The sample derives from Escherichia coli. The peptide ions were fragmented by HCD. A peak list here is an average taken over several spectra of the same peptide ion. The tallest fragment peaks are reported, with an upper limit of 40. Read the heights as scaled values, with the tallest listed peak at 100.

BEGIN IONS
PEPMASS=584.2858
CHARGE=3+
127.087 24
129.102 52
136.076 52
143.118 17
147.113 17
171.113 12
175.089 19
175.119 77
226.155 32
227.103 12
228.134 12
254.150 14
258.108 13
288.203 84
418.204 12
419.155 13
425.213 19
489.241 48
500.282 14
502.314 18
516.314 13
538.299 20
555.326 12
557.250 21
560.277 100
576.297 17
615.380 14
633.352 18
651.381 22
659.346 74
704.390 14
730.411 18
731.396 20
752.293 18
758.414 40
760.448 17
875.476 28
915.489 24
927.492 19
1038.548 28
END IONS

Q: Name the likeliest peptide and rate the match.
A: AMQEYELQVVAAQDR - confident

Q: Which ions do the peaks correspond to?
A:
136.08: Y immonium
143.12: int. VA-CO
171.11: int. VA
175.09: a2+
175.12: y1+
228.13: int. QV
258.11: int. QE
418.20: y3+
489.24: y4+
500.28: y9++
560.28: y5+
659.35: y6+
752.29: b6+
758.41: y7+

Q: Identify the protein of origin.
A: Pyridoxal kinase PdxY (pdxY, P77150), residues 260 to 274.

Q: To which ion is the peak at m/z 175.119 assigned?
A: The signal at m/z 175.119 corresponds to y1+, namely the last residue (R), charge 1+.

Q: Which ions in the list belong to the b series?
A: b6.

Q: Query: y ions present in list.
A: y1, y3, y4, y5, y6, y7 and y9.